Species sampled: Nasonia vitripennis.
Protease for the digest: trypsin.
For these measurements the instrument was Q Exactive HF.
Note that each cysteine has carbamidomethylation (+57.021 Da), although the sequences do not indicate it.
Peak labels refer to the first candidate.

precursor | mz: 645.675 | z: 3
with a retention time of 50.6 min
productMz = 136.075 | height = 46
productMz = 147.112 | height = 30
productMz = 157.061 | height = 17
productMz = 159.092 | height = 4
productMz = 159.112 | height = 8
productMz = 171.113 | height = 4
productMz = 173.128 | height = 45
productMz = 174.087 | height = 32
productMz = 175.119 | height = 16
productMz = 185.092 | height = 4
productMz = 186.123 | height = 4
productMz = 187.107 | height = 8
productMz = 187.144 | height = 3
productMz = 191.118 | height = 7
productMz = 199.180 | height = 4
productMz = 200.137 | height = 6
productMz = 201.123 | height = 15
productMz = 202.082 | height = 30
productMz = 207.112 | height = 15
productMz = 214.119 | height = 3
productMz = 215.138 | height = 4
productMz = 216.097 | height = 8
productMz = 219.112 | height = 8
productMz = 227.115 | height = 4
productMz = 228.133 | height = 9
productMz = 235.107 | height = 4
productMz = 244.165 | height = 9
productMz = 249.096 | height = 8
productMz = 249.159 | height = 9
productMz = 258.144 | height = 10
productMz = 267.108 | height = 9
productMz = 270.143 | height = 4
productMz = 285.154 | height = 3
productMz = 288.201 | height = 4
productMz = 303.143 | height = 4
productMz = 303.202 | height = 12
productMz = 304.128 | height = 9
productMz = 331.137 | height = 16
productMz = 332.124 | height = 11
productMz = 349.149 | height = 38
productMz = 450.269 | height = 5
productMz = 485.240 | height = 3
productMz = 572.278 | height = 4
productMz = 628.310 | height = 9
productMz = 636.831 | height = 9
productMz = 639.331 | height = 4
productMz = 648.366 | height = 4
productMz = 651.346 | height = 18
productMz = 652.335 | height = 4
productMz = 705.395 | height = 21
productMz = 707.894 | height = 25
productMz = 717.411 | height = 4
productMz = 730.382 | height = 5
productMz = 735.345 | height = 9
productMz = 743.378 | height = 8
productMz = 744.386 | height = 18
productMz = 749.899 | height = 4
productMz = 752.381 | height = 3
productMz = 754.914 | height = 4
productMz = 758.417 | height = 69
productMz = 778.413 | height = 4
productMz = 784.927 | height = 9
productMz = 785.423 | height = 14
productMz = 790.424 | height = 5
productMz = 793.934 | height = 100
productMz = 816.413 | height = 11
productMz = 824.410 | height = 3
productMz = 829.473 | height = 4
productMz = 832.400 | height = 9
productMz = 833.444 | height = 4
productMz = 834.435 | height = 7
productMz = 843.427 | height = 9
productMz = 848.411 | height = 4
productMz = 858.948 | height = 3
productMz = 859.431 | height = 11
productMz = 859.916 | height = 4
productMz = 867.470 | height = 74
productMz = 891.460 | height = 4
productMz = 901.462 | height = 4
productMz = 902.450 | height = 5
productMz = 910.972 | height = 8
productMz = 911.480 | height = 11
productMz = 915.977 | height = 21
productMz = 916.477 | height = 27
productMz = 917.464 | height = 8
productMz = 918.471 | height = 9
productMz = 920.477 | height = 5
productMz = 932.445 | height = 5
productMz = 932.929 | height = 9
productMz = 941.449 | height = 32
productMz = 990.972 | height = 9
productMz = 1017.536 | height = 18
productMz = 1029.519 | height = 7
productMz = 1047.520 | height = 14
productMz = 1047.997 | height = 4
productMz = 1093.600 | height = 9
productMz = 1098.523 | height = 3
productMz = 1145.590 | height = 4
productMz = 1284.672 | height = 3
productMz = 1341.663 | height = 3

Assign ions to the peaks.
147.112 -> y1, 303.202 -> y3, 450.269 -> y4, 648.366 -> y6, 705.395 -> y7, 833.444 -> y8, 920.477 -> y9, 1017.536 -> y10, 1145.590 -> y11, 651.346 -> y12^2, 707.894 -> y13^2, 758.417 -> y14^2, 793.934 -> y15^2, 867.470 -> y16^2, 910.972 -> y17^2, 202.082 -> b2, 349.149 -> b3, 790.424 -> b7, 918.471 -> b8, 743.378 -> b14^2, 816.413 -> y8-NH3, 1284.672 -> y12-NH3, 749.899 -> y14-NH3^2, 784.927 -> y15-H2O^2, 785.423 -> y15-NH3^2, 858.948 -> y16-NH3^2, 331.137 -> b3-H2O, 332.124 -> b3-NH3, 901.462 -> b8-NH3, 174.087 -> a2, 185.092 -> internal PS, 187.144 -> internal TL-CO, 191.118 -> internal FA-CO, 207.112 -> internal SF-CO, 215.138 -> internal TL, 216.097 -> internal SQ, 219.112 -> internal FA, 235.107 -> internal SF, 911.480 -> y17^2 iso1

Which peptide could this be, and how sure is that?
1. NSFATLRQPSQGPTFGVK: 0.99

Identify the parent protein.
C-1-tetrahydrofolate synthase, cytoplasmic (A0A7M7QCK2), residues 420 to 437; number of other genes with the same peptide: 1.

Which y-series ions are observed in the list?
y1, y3, y4, y6, y7, y8, y9, y10, y11, y12, y13, y14, y15, y16 and y17.

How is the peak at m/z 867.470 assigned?
The peak at m/z 867.470 is assigned to y16^2, which represents the last 16 residues (FATLRQPSQGPTFGVK), charge 2+.

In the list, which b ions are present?
b2, b3, b7, b8 and b14.